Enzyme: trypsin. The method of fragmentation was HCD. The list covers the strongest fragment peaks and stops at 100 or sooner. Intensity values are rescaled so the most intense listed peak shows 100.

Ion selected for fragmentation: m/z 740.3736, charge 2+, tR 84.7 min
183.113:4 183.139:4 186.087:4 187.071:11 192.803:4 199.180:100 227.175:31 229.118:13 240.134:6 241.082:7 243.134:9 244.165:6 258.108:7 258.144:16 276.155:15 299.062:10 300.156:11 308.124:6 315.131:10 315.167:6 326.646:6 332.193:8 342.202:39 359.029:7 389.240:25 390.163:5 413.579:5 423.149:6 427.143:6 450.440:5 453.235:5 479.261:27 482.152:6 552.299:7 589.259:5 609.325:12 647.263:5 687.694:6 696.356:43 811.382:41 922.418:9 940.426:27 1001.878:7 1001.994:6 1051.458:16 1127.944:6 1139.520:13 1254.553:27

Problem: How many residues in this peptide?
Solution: The peptide has 13 residues.

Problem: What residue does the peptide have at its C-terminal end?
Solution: K, that is, lysine.

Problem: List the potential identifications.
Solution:
- LLDAQENSGYLEK (99%)

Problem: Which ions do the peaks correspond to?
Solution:
- 187.071: internal DA
- 199.180: a2
- 227.175: b2
- 229.118: internal LD
- 243.134: internal LE
- 258.108: internal QE
- 258.144: y2-H2O
- 276.155: y2
- 300.156: internal LDA
- 308.124: internal SGY
- 315.131: internal DAQ
- 342.202: b3
- 389.240: y3
- 552.299: y4
- 609.325: y5
- 696.356: y6
- 922.418: y8-NH3

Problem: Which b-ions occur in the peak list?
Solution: b2 and b3.

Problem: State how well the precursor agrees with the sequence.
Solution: Expected m/z 740.3699; deviation +5.0 ppm.

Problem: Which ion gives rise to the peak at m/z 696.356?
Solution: The ion y6 gives the peak at m/z 696.356; it corresponds to the last 6 residues (SGYLEK), charge 1+.